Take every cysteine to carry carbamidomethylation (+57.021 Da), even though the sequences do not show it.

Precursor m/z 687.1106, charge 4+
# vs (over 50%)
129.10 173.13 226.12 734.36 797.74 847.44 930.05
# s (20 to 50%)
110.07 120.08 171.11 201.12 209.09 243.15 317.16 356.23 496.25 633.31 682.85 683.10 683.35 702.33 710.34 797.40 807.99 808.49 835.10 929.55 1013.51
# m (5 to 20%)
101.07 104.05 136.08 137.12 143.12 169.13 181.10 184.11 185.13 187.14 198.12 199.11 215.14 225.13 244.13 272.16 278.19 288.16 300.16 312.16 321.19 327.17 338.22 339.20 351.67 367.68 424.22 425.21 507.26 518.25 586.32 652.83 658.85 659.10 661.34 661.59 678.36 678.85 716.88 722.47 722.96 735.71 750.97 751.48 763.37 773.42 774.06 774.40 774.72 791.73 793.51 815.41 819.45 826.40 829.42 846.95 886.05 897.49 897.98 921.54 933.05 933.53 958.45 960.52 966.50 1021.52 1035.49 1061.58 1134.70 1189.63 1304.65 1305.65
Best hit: NKIADLCHTFIKDGATILTHAYSR
Estimated confidence: secure
Mods: only the fixed ones
Matched intensity: 45%
Source protein: Translation initiation factor eIF2B subunit alpha (EIF2B1, Q14232)
Location: 109-132
Taxon: Homo sapiens
Neutral mass: 2744.413 Da
Identified fragments: y_3 at 425.21, y_4 at 496.25, y_5 at 633.31, y_5 2+ at 317.16, y_6 at 734.36, y_6 2+ at 367.68, y_7 at 847.44, y_7 2+ at 424.22, y_8 at 960.52, y_9 at 1061.58, y_11 at 1189.63, y_12 at 1304.65, y_12 2+ at 652.83, y_13 2+ at 716.88, y_14 2+ at 773.42, y_15 2+ at 846.95, y_21 3+ at 797.40, y_22 3+ at 835.10, b_2 at 243.15, b_3 at 356.23, b_7 at 815.41, b_21 3+ at 774.40, y_7-H2O at 829.42, y_11-H2O 2+ at 586.32, b_2-H2O at 225.13, b_2-NH3 at 226.12, b_3-H2O at 338.22, b_3-NH3 at 339.20, b_9-H2O 2+ at 518.25, precursor-NH3 4+ at 682.85, internal IAD at 300.16, Imm-H at 110.07, Imm-F at 120.08, Imm-Y at 136.08, precursor-NH3 4+ iso1 at 683.10, precursor-NH3 4+ iso2 at 683.35, y_21 3+ iso1 at 797.74, y_12 iso1 at 1305.65

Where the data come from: Species sampled: Homo sapiens. Recorded for this sample: extract: whole proteome; method: triplex SILAC (light/medium/heavy), basic reversed-phase fractionation, Q Exactive; silac mix: light DMSO, medium lenalidomide 1 uM, heavy lenalidomide 10 uM; fraction: 05. Proteolysis: trypsin. These are HCD spectra.